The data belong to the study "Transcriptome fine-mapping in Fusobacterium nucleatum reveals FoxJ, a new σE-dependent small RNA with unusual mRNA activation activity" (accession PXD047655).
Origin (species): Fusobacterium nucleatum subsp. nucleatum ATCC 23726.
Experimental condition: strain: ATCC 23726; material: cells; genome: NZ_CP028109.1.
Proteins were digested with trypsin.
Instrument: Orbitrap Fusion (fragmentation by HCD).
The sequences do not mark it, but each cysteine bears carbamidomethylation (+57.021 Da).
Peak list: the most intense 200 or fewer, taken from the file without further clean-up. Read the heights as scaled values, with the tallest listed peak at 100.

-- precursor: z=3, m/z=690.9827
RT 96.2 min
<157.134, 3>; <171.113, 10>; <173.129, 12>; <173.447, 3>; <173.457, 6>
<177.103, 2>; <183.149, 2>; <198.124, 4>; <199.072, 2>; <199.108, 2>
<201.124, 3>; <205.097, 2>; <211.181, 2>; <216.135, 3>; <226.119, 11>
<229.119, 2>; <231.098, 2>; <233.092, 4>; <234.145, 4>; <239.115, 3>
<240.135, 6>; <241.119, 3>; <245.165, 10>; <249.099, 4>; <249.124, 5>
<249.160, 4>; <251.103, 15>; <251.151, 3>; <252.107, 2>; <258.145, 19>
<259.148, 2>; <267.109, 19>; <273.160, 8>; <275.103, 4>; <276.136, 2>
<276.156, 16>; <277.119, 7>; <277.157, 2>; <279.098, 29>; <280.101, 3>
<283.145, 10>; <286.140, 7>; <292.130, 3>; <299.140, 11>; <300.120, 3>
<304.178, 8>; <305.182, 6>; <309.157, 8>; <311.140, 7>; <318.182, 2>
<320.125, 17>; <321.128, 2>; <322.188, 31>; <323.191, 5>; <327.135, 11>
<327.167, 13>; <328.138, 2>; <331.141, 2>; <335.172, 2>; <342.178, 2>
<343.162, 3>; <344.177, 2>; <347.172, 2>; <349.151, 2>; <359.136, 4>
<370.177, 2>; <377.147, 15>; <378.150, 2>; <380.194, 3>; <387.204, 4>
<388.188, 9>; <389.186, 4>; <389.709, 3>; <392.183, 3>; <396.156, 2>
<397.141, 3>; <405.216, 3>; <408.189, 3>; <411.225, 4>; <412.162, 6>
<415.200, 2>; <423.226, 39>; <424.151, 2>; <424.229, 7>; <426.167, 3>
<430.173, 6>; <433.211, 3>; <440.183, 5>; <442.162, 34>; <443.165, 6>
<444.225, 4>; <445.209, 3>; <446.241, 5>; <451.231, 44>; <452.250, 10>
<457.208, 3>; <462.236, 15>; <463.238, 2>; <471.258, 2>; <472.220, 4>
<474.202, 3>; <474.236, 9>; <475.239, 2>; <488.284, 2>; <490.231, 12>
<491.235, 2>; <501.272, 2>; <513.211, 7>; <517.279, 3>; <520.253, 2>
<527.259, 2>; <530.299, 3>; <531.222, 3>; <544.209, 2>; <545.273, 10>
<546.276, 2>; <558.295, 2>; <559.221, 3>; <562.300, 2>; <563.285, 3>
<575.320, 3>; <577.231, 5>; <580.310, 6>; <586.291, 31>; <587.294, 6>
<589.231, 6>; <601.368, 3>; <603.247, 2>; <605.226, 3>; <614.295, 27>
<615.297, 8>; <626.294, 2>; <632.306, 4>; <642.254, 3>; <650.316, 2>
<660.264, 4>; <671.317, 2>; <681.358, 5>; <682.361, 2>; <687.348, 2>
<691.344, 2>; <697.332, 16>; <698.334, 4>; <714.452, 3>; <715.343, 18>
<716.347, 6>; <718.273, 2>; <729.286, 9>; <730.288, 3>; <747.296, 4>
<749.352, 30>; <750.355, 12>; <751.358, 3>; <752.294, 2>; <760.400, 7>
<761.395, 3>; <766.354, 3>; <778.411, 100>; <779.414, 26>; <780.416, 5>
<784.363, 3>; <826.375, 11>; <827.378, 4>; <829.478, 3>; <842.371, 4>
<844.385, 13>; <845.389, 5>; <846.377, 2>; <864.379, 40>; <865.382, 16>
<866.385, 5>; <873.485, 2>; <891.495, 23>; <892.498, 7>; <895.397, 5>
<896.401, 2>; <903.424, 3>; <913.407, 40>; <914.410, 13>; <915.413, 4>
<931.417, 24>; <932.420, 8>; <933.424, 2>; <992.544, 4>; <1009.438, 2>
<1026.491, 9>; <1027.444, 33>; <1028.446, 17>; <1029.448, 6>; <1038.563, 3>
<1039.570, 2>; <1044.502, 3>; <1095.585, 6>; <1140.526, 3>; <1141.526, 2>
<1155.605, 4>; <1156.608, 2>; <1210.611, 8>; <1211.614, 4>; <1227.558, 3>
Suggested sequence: AIHEYTESLYDYYFEK (prob. 0.99)
Modified residues: none; Formula: C98H131N19O31; Monoisotopic mass: 2069.9258 Da; Precursor mass error: +0.2 ppm; Share of listed intensity explained: 58%; Bonds covered: 12 of 15; Measured neutral mass: 2069.926 Da; Order taken from the database: A1-H3, E15-K16
Labelled peaks:
157.134 a2
173.129 internal SL-CO
201.124 internal SL
226.119 b4++
231.098 internal TE
239.115 internal HE-CO
249.099 internal HE-H2O
249.124 internal FE-CO
249.160 internal LY-CO
251.103 internal YD-CO
251.151 internal IH
252.107 internal YD-CO isotope
258.145 y2-H2O
259.148 y2-H2O isotope
267.109 internal HE
276.156 y2
277.119 internal FE
277.157 internal LY
279.098 internal YD
280.101 internal YD isotope
283.145 internal YF-CO
299.140 internal YY-CO
304.178 b3-H2O
311.140 internal YF
322.188 b3
323.191 b3 isotope
327.135 internal YY
328.138 internal YY isotope
380.194 internal IHE
392.183 internal LYD
405.216 y3-H2O
412.162 internal HEY-H2O
423.226 y3
424.229 y3 isotope
430.173 internal HEY
440.183 internal YFE
442.162 internal YDY
443.165 internal YDY isotope
451.231 b4
457.208 b8-H2O++
474.202 internal YYF
531.222 internal HEYT
586.291 y4
587.294 y4 isotope
589.231 internal DYYF
603.247 internal YYFE
605.226 internal YDYY
614.295 b5
615.297 b5 isotope
687.348 a6
697.332 b6-H2O
698.334 b6-H2O isotope
715.343 b6
716.347 b6 isotope
749.352 y5
750.355 y5 isotope
751.358 y5 2nd isotope
826.375 b7-H2O
827.378 b7-H2O isotope
844.385 b7
845.389 b7 isotope
846.377 y6-H2O
864.379 y6
865.382 y6 isotope
866.385 y6 2nd isotope
903.424 a8
913.407 b8-H2O
914.410 b8-H2O isotope
915.413 b8-H2O 2nd isotope
931.417 b8
932.420 b8 isotope
933.424 b8 2nd isotope
1009.438 y7-H2O
1026.491 b9-H2O
1027.444 y7
1028.446 y7 isotope
1029.448 y7 2nd isotope
1044.502 b9
1140.526 y8
1141.526 y8 isotope
1227.558 y9
Further peaks fit a co-eluting peptide: GIDGFIPTQFASK/2 at m/z 690.86, with b2 171.113, y2 234.145, b3 286.140, y3 305.182, b4 343.162, y4 452.250, b5 490.231, y5 580.310, y6 681.358, y7 778.411, y8 891.495, y9 1038.563, y10 1095.585, y11 1210.611